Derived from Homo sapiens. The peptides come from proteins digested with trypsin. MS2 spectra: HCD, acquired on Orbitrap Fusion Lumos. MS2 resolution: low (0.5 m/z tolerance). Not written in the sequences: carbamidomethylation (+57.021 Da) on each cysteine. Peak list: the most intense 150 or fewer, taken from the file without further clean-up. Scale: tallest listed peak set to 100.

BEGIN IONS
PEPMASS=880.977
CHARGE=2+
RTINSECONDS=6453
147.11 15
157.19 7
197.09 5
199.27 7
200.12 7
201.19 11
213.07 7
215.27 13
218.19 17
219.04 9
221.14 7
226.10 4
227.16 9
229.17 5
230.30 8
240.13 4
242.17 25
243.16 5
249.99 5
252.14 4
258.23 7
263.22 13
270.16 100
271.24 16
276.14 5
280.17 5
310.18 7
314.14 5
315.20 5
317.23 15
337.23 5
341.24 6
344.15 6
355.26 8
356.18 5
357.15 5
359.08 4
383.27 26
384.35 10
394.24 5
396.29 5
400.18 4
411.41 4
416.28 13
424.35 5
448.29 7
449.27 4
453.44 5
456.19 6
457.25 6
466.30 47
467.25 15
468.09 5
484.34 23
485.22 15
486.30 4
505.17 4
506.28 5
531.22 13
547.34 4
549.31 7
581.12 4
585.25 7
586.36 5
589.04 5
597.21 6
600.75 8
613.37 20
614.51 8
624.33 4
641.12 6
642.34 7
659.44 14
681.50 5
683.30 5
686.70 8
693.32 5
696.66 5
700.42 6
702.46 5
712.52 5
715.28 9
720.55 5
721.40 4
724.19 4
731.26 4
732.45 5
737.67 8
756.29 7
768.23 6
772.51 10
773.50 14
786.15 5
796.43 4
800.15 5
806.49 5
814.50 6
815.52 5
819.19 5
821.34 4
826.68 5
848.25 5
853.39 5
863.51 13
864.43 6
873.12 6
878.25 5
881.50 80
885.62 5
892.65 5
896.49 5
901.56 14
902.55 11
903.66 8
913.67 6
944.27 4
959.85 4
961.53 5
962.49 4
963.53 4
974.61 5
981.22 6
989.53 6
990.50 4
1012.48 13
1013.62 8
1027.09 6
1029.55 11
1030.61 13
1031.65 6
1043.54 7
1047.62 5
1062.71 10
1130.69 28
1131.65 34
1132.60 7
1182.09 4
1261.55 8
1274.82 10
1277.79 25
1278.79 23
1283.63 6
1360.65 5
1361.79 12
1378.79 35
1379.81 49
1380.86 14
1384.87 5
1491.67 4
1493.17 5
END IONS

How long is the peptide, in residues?
The peptide is 15 residues long.

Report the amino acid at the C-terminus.
It is lysine (K).

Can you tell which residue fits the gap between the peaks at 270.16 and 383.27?
The gap amounts to 113.11; the matching residue is leucine or isoleucine (L/I) at residue mass 113.08.

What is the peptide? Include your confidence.
1. [Formyl]-QLITFTQELQDVVAK - 90%

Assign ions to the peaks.
y1 = 147.11, y2 = 218.19, y3 = 317.23, y4 = 416.28, y5 = 531.22, y6 = 659.44, y7 = 772.51, y8 = 901.56, y9 = 1029.55, y10 = 1130.69, y11 = 1277.79, y12 = 1378.79, b1 = 157.19, b2 = 270.16, b3 = 383.27, b4 = 484.34, b6 = 732.45, b8 = 989.53, y2-NH3 = 201.19, y6-NH3 = 642.34, y9-NH3 = 1012.48, y12-NH3 = 1361.79, b2-H2O = 252.14, b4-H2O = 466.30, b5-H2O = 613.37, b6-NH3 = 715.28, a2 = 242.17, a3 = 355.26, b3 isotope = 384.35, b5-H2O isotope = 614.51, b8 isotope = 990.50, y9-NH3 isotope = 1013.62, y11 isotope = 1278.79

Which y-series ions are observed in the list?
y1, y2, y3, y4, y5, y6, y7, y8, y9, y10, y11 and y12.

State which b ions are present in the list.
b1, b2, b3, b4, b6 and b8.

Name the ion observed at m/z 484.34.
Peak m/z 484.34 -> b4: the first 4 residues (QLIT), charge 1+.

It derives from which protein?
Titin (TTN, Q8WZ42), residues 2172 to 2186.